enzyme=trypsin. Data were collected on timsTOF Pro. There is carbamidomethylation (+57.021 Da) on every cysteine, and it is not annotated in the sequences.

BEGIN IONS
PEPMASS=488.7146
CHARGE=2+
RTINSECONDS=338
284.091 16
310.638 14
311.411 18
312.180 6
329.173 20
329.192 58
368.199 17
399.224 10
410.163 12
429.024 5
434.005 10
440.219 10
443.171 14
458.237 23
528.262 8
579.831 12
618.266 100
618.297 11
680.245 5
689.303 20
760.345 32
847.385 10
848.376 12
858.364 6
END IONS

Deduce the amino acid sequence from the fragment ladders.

The precursor has m/z 488.7146 and charge 2+, which gives a neutral mass of 975.415 Da.

y ions: C-terminus first, starting mass water plus a proton (19.018):
y ion 329.192: +310.174 = residues left unassigned
y ion 458.237: +129.045 = E
y ion 618.266: +160.029 = C(+57.02)
y ion 689.303: +71.037 = A
y ion 760.345: +71.042 = A
y ion 847.385: +87.040 = S
Remainder from the last y ion to MH+: 129.04 = E

Together the steps give ESAACE<310.174>, with each open stretch written as its mass.

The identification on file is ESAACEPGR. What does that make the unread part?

PGR weighs 310.175, for the gap of 310.174.
Peptide mass: 975.408 Da (calculated).

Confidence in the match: confident
Marked peaks: 329.192 y3, 440.219 y4-H2O, 458.237 y4, 618.266 y5, 689.303 y6, 760.345 y7, 847.385 y8